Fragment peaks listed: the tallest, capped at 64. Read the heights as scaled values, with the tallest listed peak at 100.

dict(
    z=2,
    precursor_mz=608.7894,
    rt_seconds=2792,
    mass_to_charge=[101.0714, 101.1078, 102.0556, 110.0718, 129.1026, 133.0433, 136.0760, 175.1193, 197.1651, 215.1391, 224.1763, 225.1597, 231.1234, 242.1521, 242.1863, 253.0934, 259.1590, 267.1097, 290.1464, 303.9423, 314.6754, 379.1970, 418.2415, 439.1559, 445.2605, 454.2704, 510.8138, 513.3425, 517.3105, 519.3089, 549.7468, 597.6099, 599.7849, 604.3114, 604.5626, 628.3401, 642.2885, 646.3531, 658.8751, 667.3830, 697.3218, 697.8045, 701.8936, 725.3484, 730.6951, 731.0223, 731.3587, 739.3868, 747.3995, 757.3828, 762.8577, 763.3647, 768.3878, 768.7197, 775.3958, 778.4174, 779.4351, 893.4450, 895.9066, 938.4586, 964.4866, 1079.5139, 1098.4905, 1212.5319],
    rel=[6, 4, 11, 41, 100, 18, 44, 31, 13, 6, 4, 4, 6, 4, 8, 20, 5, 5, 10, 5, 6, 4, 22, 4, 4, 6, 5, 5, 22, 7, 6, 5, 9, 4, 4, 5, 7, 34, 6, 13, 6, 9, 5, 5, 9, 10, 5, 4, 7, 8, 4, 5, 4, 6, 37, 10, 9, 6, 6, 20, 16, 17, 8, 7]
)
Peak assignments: 101.0714 immonium Q; 110.0718 immonium H; 175.1193 y1; 253.0934 b2; 439.1559 b4; 599.7849 precursor-H2O^2+; 778.4174 y7; 893.4450 y8; 964.4866 y9; 1079.5139 y10
Rank 1: HDADGLQASFR
Confidence in the match: very high
Chemical formula: C51H77N17O18; Calculated mass: 1215.5632 Da; Explained intensity: 21%; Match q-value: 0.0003; From protein: Ribonuclease H2 subunit C (Rnaseh2c, Q9CQ18); Position in protein: 54-64; Observed mass: 1215.564 Da; Residues the ladder does not order: G5-F10

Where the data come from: Species of origin: Mus musculus. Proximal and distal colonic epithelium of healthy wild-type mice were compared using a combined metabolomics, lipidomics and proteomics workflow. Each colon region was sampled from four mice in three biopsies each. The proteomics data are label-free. Sample conditions: genotype: wild type; health: healthy. Protease: trypsin. Data were collected with HCD fragmentation on Q Exactive HF-X.